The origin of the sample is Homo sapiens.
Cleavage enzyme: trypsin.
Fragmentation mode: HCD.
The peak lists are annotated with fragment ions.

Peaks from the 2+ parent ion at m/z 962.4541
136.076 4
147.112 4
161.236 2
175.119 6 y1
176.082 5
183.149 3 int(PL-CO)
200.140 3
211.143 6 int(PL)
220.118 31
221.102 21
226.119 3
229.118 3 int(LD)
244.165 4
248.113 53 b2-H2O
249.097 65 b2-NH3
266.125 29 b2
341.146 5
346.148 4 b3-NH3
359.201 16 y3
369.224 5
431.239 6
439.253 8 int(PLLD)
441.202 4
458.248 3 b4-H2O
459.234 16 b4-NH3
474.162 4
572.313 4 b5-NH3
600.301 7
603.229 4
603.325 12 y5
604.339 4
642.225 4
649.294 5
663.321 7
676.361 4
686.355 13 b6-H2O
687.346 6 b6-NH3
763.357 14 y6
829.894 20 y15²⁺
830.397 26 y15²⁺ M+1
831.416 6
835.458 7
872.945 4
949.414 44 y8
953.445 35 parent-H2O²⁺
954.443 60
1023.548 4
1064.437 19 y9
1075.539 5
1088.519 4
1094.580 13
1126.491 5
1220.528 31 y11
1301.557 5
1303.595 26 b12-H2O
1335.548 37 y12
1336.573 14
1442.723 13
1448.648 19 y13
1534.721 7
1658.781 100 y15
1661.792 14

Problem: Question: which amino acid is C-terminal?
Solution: R (arginine).

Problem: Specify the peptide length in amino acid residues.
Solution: It contains 17 residues.

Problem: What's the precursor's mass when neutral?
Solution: 1922.894 Da, obtained as 2 × (m/z − 1.00728).

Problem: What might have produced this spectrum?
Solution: QHPLLDGVDGEC(cam)PFPSR - very strong, 99%

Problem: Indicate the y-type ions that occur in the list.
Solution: y1, y3, y5, y6, y8, y9, y11, y12, y13 and y15.